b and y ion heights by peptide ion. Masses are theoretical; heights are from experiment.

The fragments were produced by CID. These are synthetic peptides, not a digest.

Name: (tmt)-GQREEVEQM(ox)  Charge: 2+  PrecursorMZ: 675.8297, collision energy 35
	mz:350.701, ab:3, ann:b4++
	mz:415.250, ab:11, ann:b2
	mz:423.154, ab:3, ann:y3
	mz:464.756, ab:9, ann:b6++
	mz:522.223, ab:3, ann:y4
	mz:529.277, ab:80, ann:b7++
	mz:571.351, ab:9, ann:b3
	mz:593.307, ab:100, ann:b8++
	mz:651.265, ab:6, ann:y5
	mz:700.394, ab:6, ann:b4
	mz:829.437, ab:6, ann:b5
	mz:928.505, ab:9, ann:b6
	mz:1057.548, ab:14, ann:b7
	mz:1185.606, ab:9, ann:b8

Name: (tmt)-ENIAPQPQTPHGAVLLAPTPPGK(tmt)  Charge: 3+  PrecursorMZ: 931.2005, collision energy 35
	mz:359.213, ab:1, ann:b1
	mz:376.276, ab:10, ann:y1
	mz:433.297, ab:2, ann:y2
	mz:473.256, ab:2, ann:b2
	mz:530.350, ab:2, ann:y3
	mz:586.340, ab:4, ann:b3
	mz:627.403, ab:23, ann:y4
	mz:657.377, ab:10, ann:b4
	mz:721.883, ab:5, ann:b11++
	mz:728.450, ab:3, ann:y5
	mz:750.394, ab:5, ann:b12++
	mz:754.430, ab:1, ann:b5
	mz:785.912, ab:15, ann:b13++
	mz:792.477, ab:2, ann:y14++
	mz:825.503, ab:63, ann:y6
	mz:835.447, ab:31, ann:b14++
	mz:882.488, ab:8, ann:b6
	mz:891.989, ab:35, ann:b15++
	mz:896.540, ab:21, ann:y7
	mz:948.531, ab:37, ann:b16++
	mz:955.557, ab:2, ann:y17++
	mz:984.049, ab:100, ann:b17++
	mz:1009.624, ab:7, ann:y8
	mz:1068.112, ab:3, ann:y19++
	mz:1083.099, ab:4, ann:b19++
	mz:1103.631, ab:1, ann:y20++
	mz:1107.600, ab:1, ann:b8
	mz:1122.708, ab:7, ann:y9
	mz:1160.173, ab:1, ann:y21++
	mz:1208.647, ab:7, ann:b9
	mz:1217.194, ab:2, ann:y22++
	mz:1221.777, ab:1, ann:y10

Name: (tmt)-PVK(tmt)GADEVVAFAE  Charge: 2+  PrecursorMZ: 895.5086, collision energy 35
	mz:426.291, ab:1, ann:b2
	mz:513.821, ab:25, ann:b6++
	mz:578.342, ab:23, ann:b7++
	mz:627.877, ab:39, ann:b8++
	mz:677.411, ab:53, ann:b9++
	mz:712.929, ab:99, ann:b10++
	mz:764.383, ab:2, ann:y7
	mz:783.549, ab:3, ann:b3
	mz:786.464, ab:100, ann:b11++
	mz:821.982, ab:72, ann:b12++
	mz:840.571, ab:1, ann:b4
	mz:911.608, ab:1, ann:b5
	mz:1026.635, ab:8, ann:b6
	mz:1155.677, ab:3, ann:b7
	mz:1254.746, ab:7, ann:b8
	mz:1353.814, ab:6, ann:b9
	mz:1424.851, ab:4, ann:b10

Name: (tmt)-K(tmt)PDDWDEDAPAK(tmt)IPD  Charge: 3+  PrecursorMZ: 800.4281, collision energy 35
	mz:400.258, ab:27, ann:b3++
	mz:435.268, ab:4, ann:y6++
	mz:457.771, ab:40, ann:b4++
	mz:470.787, ab:1, ann:y7++
	mz:550.811, ab:3, ann:b5++
	mz:587.428, ab:7, ann:b1
	mz:608.324, ab:45, ann:b6++
	mz:672.845, ab:9, ann:b7++
	mz:701.440, ab:4, ann:y4
	mz:730.359, ab:100, ann:b8++
	mz:765.877, ab:60, ann:b9++
	mz:772.477, ab:4, ann:y5
	mz:814.404, ab:1, ann:b10++
	mz:849.922, ab:3, ann:b11++
	mz:869.529, ab:31, ann:y6
	mz:914.535, ab:3, ann:b4
	mz:940.567, ab:22, ann:y7
	mz:1028.551, ab:10, ann:b12++
	mz:1055.593, ab:3, ann:y8
	mz:1085.093, ab:16, ann:b13++
	mz:1184.636, ab:7, ann:y9
	mz:1215.641, ab:1, ann:b6
	mz:1459.711, ab:3, ann:b8
	mz:1485.742, ab:6, ann:y11
	mz:1530.748, ab:3, ann:b9
	mz:1600.769, ab:1, ann:y12

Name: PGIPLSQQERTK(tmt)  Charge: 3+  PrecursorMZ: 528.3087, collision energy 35
	mz:155.081, ab:8, ann:b2
	mz:268.166, ab:26, ann:b3
	mz:317.216, ab:1, ann:y3++
	mz:365.218, ab:1, ann:b4
	mz:445.766, ab:1, ann:y5++
	mz:477.323, ab:13, ann:y2
	mz:478.302, ab:2, ann:b5
	mz:509.796, ab:2, ann:y6++
	mz:553.312, ab:11, ann:y7++
	mz:609.854, ab:3, ann:y8++
	mz:658.380, ab:100, ann:y9++
	mz:714.922, ab:9, ann:y10++
	mz:743.433, ab:16, ann:y11++

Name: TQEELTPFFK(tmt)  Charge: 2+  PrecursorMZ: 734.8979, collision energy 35
	mz:230.114, ab:18, ann:b2
	mz:359.156, ab:10, ann:b3
	mz:376.276, ab:22, ann:y1
	mz:488.199, ab:20, ann:b4
	mz:491.302, ab:1, ann:y6++
	mz:523.344, ab:3, ann:y2
	mz:555.823, ab:1, ann:y7++
	mz:601.283, ab:14, ann:b5
	mz:620.345, ab:2, ann:y8++
	mz:670.413, ab:8, ann:y3
	mz:684.374, ab:2, ann:y9++
	mz:702.330, ab:100, ann:b6
	mz:868.513, ab:21, ann:y5
	mz:981.597, ab:16, ann:y6
	mz:1093.520, ab:14, ann:b9
	mz:1110.640, ab:10, ann:y7
	mz:1239.682, ab:7, ann:y8

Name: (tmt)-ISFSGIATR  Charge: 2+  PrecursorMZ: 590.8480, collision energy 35
	mz:175.119, ab:7, ann:y1
	mz:230.648, ab:46, ann:y4++
	mz:259.158, ab:8, ann:y5++
	mz:276.167, ab:2, ann:y2
	mz:343.254, ab:29, ann:b1
	mz:347.204, ab:3, ann:y3
	mz:430.286, ab:14, ann:b2
	mz:460.288, ab:2, ann:y4
	mz:517.309, ab:8, ann:y5
	mz:577.355, ab:7, ann:b3
	mz:604.341, ab:11, ann:y6
	mz:664.387, ab:10, ann:b4
	mz:721.408, ab:44, ann:b5
	mz:751.410, ab:18, ann:y7
	mz:834.492, ab:47, ann:b6
	mz:838.442, ab:100, ann:y8
	mz:905.529, ab:42, ann:b7
	mz:1006.577, ab:23, ann:b8

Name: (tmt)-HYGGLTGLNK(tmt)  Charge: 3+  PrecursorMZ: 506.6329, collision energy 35
	mz:245.663, ab:3, ann:y2++
	mz:294.161, ab:2, ann:b3++
	mz:302.205, ab:5, ann:y3++
	mz:322.671, ab:5, ann:b4++
	mz:330.716, ab:5, ann:y4++
	mz:367.229, ab:3, ann:b1
	mz:376.276, ab:40, ann:y1
	mz:379.213, ab:20, ann:b5++
	mz:381.240, ab:16, ann:y5++
	mz:429.737, ab:35, ann:b6++
	mz:437.782, ab:5, ann:y6++
	mz:458.248, ab:88, ann:b7++
	mz:466.292, ab:3, ann:y7++
	mz:490.319, ab:100, ann:y2
	mz:494.803, ab:49, ann:y8++
	mz:514.790, ab:11, ann:b8++
	mz:530.292, ab:3, ann:b2
	mz:571.811, ab:23, ann:b9++
	mz:576.335, ab:3, ann:y9++
	mz:587.314, ab:5, ann:b3
	mz:603.403, ab:14, ann:y3
	mz:644.335, ab:16, ann:b4
	mz:660.424, ab:24, ann:y4
	mz:757.419, ab:14, ann:b5
	mz:761.472, ab:5, ann:y5
	mz:858.467, ab:6, ann:b6
	mz:915.489, ab:6, ann:b7